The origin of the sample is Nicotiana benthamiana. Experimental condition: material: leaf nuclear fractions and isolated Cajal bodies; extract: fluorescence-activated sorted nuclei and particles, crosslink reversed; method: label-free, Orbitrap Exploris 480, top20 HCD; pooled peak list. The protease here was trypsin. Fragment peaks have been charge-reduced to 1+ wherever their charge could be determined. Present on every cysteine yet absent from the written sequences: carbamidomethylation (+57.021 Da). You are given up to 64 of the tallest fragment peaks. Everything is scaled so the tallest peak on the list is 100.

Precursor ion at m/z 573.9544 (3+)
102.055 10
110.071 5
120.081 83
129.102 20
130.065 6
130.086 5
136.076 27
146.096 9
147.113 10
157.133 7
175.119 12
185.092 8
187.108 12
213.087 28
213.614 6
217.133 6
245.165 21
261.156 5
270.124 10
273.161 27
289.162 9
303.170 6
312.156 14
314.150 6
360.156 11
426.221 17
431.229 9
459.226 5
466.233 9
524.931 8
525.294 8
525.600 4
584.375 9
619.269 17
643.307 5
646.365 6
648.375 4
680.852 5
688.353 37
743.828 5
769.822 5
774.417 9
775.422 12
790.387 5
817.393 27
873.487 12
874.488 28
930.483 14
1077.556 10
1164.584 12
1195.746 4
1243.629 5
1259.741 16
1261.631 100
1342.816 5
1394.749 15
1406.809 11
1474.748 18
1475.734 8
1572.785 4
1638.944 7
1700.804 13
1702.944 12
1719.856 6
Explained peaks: 175.119 -> y1, 289.162 -> y2, 426.221 -> y3, 213.614 -> y3++, 525.294 -> y4, 688.353 -> y5, 817.393 -> y6, 930.483 -> y7, 1077.556 -> y8, 1164.584 -> y9, 1261.631 -> y10, 680.852 -> y11++, 1475.734 -> y12, 1572.785 -> y13, 524.931 -> y13+++, 360.156 -> b3, 459.226 -> b4, 643.307 -> b6, 790.387 -> b7, 1243.629 -> y10-H2O, 217.133 -> a2, 431.229 -> a4, 1719.856 -> prec, 185.092 -> PS internal, 213.087 -> PD internal, 312.156 -> PDV internal, 102.055 -> imm(E), 110.071 -> imm(H), 120.081 -> imm(F), 136.076 -> imm(Y)
Peptide call: FPDVPSFLEYVHNR (0.99)
Modified residues: none; Molecular formula: C81H114N20O22; Monoisotopic mass: 1718.8417 Da; Bonds covered: 13 of 13